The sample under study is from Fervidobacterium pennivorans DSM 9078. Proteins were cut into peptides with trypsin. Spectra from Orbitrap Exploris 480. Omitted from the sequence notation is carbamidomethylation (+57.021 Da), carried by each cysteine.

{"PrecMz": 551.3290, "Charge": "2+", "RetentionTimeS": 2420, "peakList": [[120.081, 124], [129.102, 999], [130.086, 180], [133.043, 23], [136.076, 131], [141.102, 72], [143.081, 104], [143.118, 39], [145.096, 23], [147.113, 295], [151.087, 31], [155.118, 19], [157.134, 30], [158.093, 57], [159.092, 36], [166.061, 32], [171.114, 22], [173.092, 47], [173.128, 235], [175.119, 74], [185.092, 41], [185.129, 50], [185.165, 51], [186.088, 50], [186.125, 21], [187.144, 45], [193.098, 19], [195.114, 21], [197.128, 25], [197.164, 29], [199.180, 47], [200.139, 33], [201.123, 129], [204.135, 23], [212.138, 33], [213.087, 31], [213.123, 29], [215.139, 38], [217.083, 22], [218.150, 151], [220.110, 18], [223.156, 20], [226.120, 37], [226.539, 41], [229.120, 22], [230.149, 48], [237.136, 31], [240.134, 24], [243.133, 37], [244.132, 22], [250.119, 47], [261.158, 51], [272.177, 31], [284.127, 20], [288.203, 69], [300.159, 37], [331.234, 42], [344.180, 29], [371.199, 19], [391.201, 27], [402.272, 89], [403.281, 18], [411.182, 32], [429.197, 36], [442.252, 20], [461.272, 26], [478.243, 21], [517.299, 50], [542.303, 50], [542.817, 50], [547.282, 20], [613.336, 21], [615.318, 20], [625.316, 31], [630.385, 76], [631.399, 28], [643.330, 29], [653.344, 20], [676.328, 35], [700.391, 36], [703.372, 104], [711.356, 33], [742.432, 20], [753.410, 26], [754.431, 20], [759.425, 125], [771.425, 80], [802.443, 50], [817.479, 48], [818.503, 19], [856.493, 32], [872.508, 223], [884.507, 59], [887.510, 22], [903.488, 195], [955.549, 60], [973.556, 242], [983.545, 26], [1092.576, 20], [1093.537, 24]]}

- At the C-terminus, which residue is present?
  That is lysine (K).

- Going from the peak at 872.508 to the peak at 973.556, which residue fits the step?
  The difference is 101.048, which corresponds to threonine (T), residue mass 101.048.

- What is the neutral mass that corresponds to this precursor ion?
  Applying (m/z − 1.00728) × 2 yields 1100.643 Da.

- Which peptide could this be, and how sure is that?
  KTLEIDALAK
Conf.: confident

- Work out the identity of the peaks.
  129.10 [y1-H2O], 130.09 [y1-NH3], 147.11 [y1], 200.14 [y2-H2O], 201.12 [y2-NH3], 212.14 [b2-H2O], 213.12 [b2-NH3], 218.15 [y2], 230.15 [b2], 331.23 [y3], 344.18 [internal TLE], 402.27 [y4], 429.20 [internal EIDA], 517.30 [y5], 542.82 [prec-NH3++], 630.39 [y6], 700.39 [b6], 753.41 [b7-H2O], 759.43 [y7], 771.43 [b7], 872.51 [y8], 884.51 [b8], 955.55 [b9], 973.56 [y9]

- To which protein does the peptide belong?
  Aspartate/tyrosine/aromatic aminotransferase (Ferpe_1083, H9UCE5), residues 11 to 20.

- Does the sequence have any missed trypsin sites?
  Total missed: 1 (after K1).